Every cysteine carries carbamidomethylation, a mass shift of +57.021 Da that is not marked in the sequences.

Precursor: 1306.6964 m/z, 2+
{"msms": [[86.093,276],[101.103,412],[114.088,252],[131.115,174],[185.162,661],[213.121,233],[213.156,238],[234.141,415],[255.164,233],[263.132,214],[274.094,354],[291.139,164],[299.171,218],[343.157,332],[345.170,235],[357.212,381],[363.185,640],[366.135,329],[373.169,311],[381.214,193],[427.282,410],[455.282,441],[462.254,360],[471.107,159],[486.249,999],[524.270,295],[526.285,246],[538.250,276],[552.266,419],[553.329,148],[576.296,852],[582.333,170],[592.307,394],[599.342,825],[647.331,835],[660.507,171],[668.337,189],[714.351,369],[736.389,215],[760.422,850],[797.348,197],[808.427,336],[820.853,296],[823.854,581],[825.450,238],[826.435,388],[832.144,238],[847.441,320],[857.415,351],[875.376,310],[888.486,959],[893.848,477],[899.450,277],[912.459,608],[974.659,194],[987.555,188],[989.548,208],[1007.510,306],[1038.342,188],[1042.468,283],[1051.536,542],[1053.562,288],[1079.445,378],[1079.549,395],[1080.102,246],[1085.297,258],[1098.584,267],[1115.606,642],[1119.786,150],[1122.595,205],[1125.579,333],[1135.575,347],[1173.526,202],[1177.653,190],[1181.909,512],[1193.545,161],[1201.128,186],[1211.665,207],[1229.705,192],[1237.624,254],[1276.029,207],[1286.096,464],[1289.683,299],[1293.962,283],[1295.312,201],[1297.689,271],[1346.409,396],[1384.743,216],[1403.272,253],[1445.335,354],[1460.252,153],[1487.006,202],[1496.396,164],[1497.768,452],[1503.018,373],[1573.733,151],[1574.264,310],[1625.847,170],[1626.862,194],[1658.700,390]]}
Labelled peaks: {"86.093": "imm L/I", "185.162": "a2", "213.156": "b2", "234.141": "y2", "299.171": "int. IAN", "343.157": "int. NVE", "345.170": "y3-H2O", "363.185": "y3", "455.282": "b4", "462.254": "y4", "524.270": "int. PESPL", "576.296": "y5", "599.342": "b6", "647.331": "y6", "760.422": "y7", "825.450": "b8", "888.486": "y8", "912.459": "b9", "987.555": "y9", "1007.510": "y18++", "1079.549": "y20++", "1098.584": "y10-NH3", "1115.606": "y10", "1122.595": "b11", "1135.575": "y21-NH3++", "1211.665": "y11-NH3", "1237.624": "b12", "1297.689": "precursor-H2O++", "1497.768": "b14", "1625.847": "b15", "1626.862": "b15 isotope"}
Sequences that fit: {"VILEGSPESPLDFIQVQIANVESK": "99%"}
Modifications: none
Calculated mass: 2611.3745 Da
Precursor error: +1.4 ppm
Bond coverage: 16 of 23
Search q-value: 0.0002
Protein match: D-3-phosphoglycerate dehydrogenase (L484_027470, W9RY65)
Observed mass: 2611.378 Da
Stretches of unproven order: V1-I2, L3-E4, G5-S6, P7-E8, P10-L11, F13-I14, S23-K24

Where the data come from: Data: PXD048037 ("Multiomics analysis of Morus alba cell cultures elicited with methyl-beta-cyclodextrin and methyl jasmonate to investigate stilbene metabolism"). Material from Morus alba was analysed. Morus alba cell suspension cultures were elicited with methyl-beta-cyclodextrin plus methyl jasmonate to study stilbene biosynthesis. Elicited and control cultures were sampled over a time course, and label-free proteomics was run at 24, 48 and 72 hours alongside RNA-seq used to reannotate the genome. Lyophilized cells washed, phenol protein extraction, methanol/ammonium acetate precipitation, trypsin digestion, C18 cleanup; Agilent 1290 UHPLC with AdvanceBio Peptide mapping column, 3-40% ACN gradient, 6550 iFunnel Q-TOF, Auto MS/MS top 20, label-free. Enzyme used for proteolysis: trypsin. Mass spectrometer: 6550 iFunnel Q-TOF LC/MS. Fragmentation method: CID.